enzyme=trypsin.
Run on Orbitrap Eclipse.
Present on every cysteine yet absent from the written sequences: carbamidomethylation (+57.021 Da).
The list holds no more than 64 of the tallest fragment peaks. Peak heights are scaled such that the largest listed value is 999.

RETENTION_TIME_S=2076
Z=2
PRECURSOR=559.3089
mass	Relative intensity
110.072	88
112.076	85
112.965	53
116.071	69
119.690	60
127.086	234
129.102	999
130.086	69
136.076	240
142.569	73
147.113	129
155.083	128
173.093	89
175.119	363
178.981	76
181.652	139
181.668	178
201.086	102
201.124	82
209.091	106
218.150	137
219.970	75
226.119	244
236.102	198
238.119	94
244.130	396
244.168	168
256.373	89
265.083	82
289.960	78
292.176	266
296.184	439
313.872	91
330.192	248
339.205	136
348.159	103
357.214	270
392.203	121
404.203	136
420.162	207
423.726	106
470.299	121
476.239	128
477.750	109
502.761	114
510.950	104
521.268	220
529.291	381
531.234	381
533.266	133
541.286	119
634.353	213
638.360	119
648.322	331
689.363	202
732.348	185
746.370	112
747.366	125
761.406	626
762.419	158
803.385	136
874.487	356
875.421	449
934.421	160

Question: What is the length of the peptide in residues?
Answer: The peptide has 10 residues.

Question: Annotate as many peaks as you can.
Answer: {"147.113": "y1 +K", "218.150": "y2 +A", "476.239": "y4 +EE", "648.322": "y6 +TA", "761.406": "y7 +L", "874.487": "y8 +I", "244.130": "b2 +DK", "357.214": "b3 +I", "470.299": "b4 +L", "129.102": "y1-H2O", "130.086": "y1-NH3", "201.124": "y2-NH3", "226.119": "b2-H2O", "339.205": "b3-H2O", "477.750": "b9-NH3^2"}

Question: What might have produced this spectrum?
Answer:
- DKILTAEEAK (confidence 0.99)